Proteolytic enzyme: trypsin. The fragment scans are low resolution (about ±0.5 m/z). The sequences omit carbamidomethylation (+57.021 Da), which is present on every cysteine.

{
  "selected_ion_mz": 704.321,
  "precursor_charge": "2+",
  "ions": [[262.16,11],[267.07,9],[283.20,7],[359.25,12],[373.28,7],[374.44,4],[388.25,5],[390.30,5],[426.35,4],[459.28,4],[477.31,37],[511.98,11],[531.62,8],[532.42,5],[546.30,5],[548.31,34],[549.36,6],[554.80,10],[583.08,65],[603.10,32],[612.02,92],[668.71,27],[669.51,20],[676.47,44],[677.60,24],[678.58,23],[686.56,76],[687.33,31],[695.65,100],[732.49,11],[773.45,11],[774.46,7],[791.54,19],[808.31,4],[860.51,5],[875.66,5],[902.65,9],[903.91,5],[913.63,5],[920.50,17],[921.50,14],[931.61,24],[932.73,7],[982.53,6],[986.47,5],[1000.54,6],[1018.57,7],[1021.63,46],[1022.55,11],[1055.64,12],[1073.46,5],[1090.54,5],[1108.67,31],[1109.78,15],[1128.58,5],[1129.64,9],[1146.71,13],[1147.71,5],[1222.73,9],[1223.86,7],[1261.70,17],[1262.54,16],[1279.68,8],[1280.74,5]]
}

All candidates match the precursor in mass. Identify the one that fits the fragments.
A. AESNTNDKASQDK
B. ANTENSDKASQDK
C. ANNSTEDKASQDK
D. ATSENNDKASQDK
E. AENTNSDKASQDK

The answer is ANNSTEDKASQDK, option C.

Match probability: 99%
Marked peaks: 262.16 (y2), 283.20 (b3-NH3), 359.25 (a4), 373.28 (y3-NH3), 390.30 (y3), 459.28 (y4-H2O), 477.31 (y4), 548.31 (y5), 549.36 (y5 iso1), 554.80 (y10²⁺), 603.10 (y11-H2O²⁺), 612.02 (y11²⁺), 676.47 (y6), 677.60 (y6 iso1), 695.65 (parent-H2O²⁺), 732.49 (b7), 773.45 (y7-H2O), 791.54 (y7), 860.51 (b8), 902.65 (y8-H2O), 913.63 (b9-H2O), 920.50 (y8), 931.61 (b9), 932.73 (b9 iso1), 1000.54 (b10-H2O), 1018.57 (b10), 1021.63 (y9), 1022.55 (y9 iso1), 1090.54 (y10-H2O), 1108.67 (y10), 1109.78 (y10 iso1), 1128.58 (b11-H2O), 1129.64 (b11-NH3), 1146.71 (b11), 1147.71 (b11 iso1), 1222.73 (y11), 1223.86 (y11 iso1), 1261.70 (b12), 1262.54 (b12 iso1)